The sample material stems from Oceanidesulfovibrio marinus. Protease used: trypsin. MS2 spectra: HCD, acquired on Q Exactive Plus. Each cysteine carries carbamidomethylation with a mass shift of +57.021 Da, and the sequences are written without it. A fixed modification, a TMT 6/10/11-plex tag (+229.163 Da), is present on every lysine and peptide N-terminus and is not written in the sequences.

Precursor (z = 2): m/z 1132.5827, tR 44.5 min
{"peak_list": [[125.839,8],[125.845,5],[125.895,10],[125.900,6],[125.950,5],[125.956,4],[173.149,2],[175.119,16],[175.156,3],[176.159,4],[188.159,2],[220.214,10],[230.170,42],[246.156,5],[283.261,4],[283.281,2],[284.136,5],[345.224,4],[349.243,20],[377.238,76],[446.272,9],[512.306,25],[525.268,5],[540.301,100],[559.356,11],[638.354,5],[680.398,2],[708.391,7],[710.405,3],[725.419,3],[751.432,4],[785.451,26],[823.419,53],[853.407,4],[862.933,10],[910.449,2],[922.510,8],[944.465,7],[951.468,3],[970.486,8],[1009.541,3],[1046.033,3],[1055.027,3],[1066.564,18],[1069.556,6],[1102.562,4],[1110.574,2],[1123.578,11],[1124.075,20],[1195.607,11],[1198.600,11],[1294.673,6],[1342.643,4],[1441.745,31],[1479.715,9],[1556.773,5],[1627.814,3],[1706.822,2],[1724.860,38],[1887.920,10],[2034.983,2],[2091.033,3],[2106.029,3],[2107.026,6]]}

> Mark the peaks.
| m/z | ion |
|---|---|
| 175.119 | y1 |
| 246.156 | y2 |
| 345.224 | y3 |
| 446.272 | y4 |
| 559.356 | y5 |
| 785.451 | y7 |
| 922.510 | y8 |
| 1009.541 | y9 |
| 1066.564 | y10 |
| 1195.607 | y11 |
| 1294.673 | y12 |
| 1441.745 | y13 |
| 1556.773 | y14 |
| 1627.814 | y15 |
| 1724.860 | y16 |
| 862.933 | y16²⁺ |
| 1887.920 | y17 |
| 944.465 | y17²⁺ |
| 377.238 | b1 |
| 540.301 | b2 |
| 708.391 | b4 |
| 823.419 | b5 |
| 970.486 | b6 |
| 1069.556 | b7 |
| 1198.600 | b8 |
| 1342.643 | b10 |
| 1479.715 | b11 |
| 853.407 | b13²⁺ |
| 525.268 | y10-NH3²⁺ |
| 951.468 | b15-H2O²⁺ |
| 349.243 | a1 |
| 512.306 | a2 |
| 680.398 | a4 |
| 1123.578 | parent-H2O²⁺ |
| 1124.075 | parent-NH3²⁺ |
| 230.170 | tag ion |

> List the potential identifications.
{"FYPADFVEGSHPEITVAR": 0.99}

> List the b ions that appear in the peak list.
b1, b2, b4, b5, b6, b7, b8, b10, b11 and b13.

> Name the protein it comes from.
HD family phosphohydrolase (DQK91_03820, A0A6P1ZL16), residues 84 to 101.